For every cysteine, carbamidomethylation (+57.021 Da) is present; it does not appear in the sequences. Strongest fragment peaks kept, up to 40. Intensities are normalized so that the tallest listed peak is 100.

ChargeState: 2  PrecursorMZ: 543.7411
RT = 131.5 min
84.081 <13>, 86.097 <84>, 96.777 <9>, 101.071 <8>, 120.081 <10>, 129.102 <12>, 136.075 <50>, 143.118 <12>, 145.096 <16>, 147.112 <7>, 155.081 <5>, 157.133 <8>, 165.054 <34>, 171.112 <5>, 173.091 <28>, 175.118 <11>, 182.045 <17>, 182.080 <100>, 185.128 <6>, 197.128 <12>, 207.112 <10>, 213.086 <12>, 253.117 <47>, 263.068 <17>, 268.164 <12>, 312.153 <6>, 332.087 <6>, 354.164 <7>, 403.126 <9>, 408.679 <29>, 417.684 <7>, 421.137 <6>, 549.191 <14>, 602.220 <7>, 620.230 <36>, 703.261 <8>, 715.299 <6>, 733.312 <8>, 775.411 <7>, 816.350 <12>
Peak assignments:
86.10 immonium L/I
101.07 immonium Q
136.08 immonium Y
145.10 int. TA-CO
155.08 int. TA-H2O
157.13 int. AL-CO
173.09 int. TA
182.08 y1
185.13 int. AL
253.12 y2
263.07 b2
332.09 b3-H2O
354.16 y3
403.13 b4-H2O
421.14 b4
549.19 b5
602.22 b6-H2O
620.23 b6
715.30 b7-H2O
733.31 b7
816.35 b8-H2O
Rank 1: DM(+15.99)SAQALTAY
Confidence: very strong
Calculated monoisotopic mass: 1085.4699 Da | Intensity explained: 67% | Cleavages seen: 7 of 9 | Specificity: one end was not made by the enzyme | Stretches of unproven order: D1-M2, S3-A4

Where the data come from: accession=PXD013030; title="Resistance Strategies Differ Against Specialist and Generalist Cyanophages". Sample conditions: organism: Synechococcus; treatment: cyanophage infection. Proteins were cut into peptides with trypsin. Instrument and fragmentation method: Q Exactive, HCD.